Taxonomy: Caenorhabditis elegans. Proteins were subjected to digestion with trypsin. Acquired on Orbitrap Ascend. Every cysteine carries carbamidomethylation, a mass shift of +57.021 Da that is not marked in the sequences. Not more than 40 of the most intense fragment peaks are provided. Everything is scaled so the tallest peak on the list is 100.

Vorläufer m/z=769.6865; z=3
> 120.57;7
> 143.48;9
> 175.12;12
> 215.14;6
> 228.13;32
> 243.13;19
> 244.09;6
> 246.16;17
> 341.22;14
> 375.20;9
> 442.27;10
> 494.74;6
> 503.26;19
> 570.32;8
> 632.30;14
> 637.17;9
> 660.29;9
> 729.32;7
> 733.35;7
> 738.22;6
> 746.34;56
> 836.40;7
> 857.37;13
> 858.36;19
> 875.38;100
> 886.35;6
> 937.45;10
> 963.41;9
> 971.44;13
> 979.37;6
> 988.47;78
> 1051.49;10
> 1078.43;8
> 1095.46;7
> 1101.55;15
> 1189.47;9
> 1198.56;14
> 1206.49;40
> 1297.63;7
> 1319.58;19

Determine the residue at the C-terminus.
R = arginine.

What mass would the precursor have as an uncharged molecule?
M = (m/z − 1.00728) × 3 = 2306.038 Da.

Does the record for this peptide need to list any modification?
Affirmative: dioxidation on M6.

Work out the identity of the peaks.
y1 +R 175.12
y2 +A 246.16
y3 +E 375.20
y4 +Q 503.26
y5 +E 632.30
y6 +N 746.34
y7 +E 875.38
y8 +L 988.47
y8 2+ 494.74
y9 +L 1101.55
b2 +VQ 228.13
b3 +L 341.22
b4 +T 442.27
b5 +Q 570.32
b6 +M(diox) 733.35
b8 +DD 963.41
b9 +D 1078.43
b10 +Q 1206.49
b11 +L 1319.58
y6-NH3 729.32
y7-H2O 857.37
y7-NH3 858.36
y8-NH3 971.44
b10-NH3 1189.47
internal LT 215.14
internal LE 243.13
internal DQ 244.09

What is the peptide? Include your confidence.
VQLTQM(diox)DDDQLLENEQEAR
Posterior probability: 90%

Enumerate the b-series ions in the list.
b2, b3, b4, b5, b6, b8, b9, b10 and b11.

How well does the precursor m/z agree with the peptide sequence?
The theoretical m/z is 769.6850, which gives an error of +1.9 ppm.